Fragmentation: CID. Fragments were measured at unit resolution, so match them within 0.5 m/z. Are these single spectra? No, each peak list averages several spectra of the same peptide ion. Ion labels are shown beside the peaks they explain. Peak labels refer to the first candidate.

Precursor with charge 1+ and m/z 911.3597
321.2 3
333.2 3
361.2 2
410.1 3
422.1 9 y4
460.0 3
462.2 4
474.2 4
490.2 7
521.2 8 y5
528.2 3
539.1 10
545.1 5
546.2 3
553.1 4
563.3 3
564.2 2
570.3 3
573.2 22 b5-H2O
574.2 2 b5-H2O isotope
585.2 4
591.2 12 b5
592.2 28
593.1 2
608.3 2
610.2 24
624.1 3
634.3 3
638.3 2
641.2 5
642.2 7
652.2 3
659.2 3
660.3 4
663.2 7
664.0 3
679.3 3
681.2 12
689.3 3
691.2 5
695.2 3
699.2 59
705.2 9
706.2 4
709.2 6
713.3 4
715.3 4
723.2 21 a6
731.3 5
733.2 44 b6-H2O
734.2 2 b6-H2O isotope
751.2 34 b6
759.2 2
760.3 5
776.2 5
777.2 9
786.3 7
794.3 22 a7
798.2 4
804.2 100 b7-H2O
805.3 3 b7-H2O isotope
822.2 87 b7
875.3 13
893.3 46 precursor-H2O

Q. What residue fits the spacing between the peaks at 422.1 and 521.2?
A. The peaks are 99.1 apart, matching valine (V) with residue mass 99.1.

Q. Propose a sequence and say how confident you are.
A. M(+15.99)DQVTC(+57.02)AA
Estimated probability: 99%

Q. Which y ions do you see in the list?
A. y4 and y5.